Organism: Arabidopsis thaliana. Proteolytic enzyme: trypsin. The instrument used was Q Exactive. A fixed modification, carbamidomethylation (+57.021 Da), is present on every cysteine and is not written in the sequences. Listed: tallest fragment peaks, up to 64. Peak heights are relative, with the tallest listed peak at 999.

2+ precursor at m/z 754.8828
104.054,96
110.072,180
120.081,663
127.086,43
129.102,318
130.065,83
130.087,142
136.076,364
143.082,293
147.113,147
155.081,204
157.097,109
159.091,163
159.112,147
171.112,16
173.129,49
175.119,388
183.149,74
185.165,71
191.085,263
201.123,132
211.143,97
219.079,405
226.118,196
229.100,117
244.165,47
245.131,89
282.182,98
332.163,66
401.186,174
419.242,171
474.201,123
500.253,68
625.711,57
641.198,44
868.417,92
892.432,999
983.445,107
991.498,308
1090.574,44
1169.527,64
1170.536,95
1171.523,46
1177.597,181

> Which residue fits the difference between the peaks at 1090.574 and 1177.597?
The gap is 87.023, which matches serine (S), residue mass 87.032.

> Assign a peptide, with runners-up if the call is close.
SMLSVVPFNDMLR (secure)

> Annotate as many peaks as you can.
104.054	Imm-M
120.081	Imm-F
173.129	int. LS-CO
175.119	y1
191.085	a2
201.123	int. LS
219.079	b2
245.131	int. ML
332.163	b3
401.186	b4-H2O
419.242	y3
474.201	int. PFND
500.253	b5-H2O
892.432	y7
991.498	y8
1090.574	y9
1177.597	y10